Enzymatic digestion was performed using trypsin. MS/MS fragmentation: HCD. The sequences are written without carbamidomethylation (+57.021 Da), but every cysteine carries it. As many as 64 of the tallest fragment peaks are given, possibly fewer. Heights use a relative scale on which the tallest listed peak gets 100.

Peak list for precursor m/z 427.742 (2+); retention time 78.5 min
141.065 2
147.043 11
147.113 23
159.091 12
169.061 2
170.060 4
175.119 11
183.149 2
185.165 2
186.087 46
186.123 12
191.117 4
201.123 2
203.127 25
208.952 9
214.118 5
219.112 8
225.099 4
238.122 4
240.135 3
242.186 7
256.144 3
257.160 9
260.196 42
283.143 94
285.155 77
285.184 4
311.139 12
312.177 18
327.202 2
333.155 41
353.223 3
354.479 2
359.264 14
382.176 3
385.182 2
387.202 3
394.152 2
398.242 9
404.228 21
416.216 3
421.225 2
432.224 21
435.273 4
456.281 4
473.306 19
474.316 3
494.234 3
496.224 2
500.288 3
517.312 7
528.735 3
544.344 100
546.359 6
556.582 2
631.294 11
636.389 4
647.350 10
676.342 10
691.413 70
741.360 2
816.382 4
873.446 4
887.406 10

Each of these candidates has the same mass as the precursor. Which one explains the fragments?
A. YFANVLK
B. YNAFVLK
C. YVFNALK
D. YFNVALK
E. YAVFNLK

Option A. Tally of matched b and y ions: 9 for A, 5 for B, 3 for C, 5 for D and 3 for E.

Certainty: 0.99
Identified fragments:
147.11	y1
260.20	y2
359.26	y3
473.31	y4
544.34	y5
691.41	y6
311.14	b2
382.18	b3
496.22	b4
242.19	y2-H2O
456.28	y4-NH3
283.14	a2
186.09	AN internal
186.12	NV-CO internal
191.12	FA-CO internal
214.12	NV internal
219.11	FA internal
285.16	ANV internal
327.20	NVL internal
333.16	FAN internal
398.24	ANVL internal
432.22	FANV internal